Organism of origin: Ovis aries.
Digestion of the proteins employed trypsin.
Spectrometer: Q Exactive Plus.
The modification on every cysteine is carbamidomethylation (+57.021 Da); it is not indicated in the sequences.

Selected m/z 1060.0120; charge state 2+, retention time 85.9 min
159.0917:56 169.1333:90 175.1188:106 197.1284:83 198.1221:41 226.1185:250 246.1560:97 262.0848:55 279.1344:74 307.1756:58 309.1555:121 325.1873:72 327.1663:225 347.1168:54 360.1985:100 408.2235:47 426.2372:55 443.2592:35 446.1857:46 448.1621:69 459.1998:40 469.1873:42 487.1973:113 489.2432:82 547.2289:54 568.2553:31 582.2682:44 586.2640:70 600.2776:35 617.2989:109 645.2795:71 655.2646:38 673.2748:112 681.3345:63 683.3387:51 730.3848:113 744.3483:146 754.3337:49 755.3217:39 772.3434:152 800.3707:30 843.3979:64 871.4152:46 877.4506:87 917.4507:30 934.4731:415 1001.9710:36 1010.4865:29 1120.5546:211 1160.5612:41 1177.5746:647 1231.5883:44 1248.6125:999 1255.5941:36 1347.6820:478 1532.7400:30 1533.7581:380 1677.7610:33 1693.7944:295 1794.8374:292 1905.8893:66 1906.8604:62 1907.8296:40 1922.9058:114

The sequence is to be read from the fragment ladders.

The precursor is at m/z 1060.0120, its charge is 2+, and its neutral mass is 2118.009 Da.

We read the y series from the C-terminus, starting from water plus a proton (19.018):
y1 175.1188: +156.1010 = R
y2 246.1560: +71.0372 = A
y3 360.1985: +114.0425 = N
y4 489.2432: +129.0447 = E
y5 617.2989: +128.0557 = Q
y6 730.3848: +113.0859 = L/I
y7 877.4506: +147.0658 = F
y8 934.4731: +57.0225 = G
y9 1120.5546: +186.0815 = W
y10 1177.5746: +57.0200 = G
y11 1248.6125: +71.0379 = A
y12 1347.6820: +99.0695 = V
y13 1533.7581: +186.0761 = W
y14 1693.7944: +160.0363 = C(+57.02)
y15 1794.8374: +101.0430 = T
y16 1922.9058: +128.0684 = Q
Last y -> MH+ (whole peptide): 196.11 = possibly P + V

With a proton (1.007) as the starting point, the b ladder from the N-terminus reads:
b2 197.1284: +196.1211 = possibly P + V
b3 325.1873: +128.0589 = Q
b4 426.2372: +101.0499 = T
b5 586.2640: +160.0268 = C(+57.02)
b6 772.3434: +186.0794 = W
b7 871.4152: +99.0718 = V

These steps get as far as <gap 196.1211>QTCWVAGWGFLQENAR, leaving the gaps open. L stands for leucine or isoleucine, which have the same mass.

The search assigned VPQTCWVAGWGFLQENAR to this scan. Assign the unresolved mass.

196.1211: VP, 196.121 by calculation
Peptide mass: 2118.011 Da (calculated).

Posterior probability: 99%
Ions assigned: imm. W = 159.0917, a2+ = 169.1333, y1+ = 175.1188, b2+ = 197.1284, int. PQ-CO = 198.1221, int. PQ = 226.1185, y2+ = 246.1560, int. TC = 262.0848, b3-H2O+ = 307.1756, int. PQT-H2O = 309.1555, b3+ = 325.1873, int. PQT = 327.1663, int. CW = 347.1168, y3+ = 360.1985, b4-H2O+ = 408.2235, b4+ = 426.2372, int. CWV = 446.1857, int. TCW = 448.1621, int. PQTC = 487.1973, y4+ = 489.2432, b5-H2O+ = 568.2553, b5+ = 586.2640, y5-NH3+ = 600.2776, y5+ = 617.2989, int. PQTCW = 673.2748, y6+ = 730.3848, a6+ = 744.3483, b6-H2O+ = 754.3337, b6-NH3+ = 755.3217, b6+ = 772.3434, b7+ = 871.4152, y7+ = 877.4506, y8-NH3+ = 917.4507, y8+ = 934.4731, y17-NH3++ = 1001.9710, y17++ = 1010.4865, y9+ = 1120.5546, y10+ = 1177.5746, y11-NH3+ = 1231.5883, y11+ = 1248.6125, y12+ = 1347.6820, y13+ = 1533.7581, y14+ = 1693.7944, y15+ = 1794.8374, y16+ = 1922.9058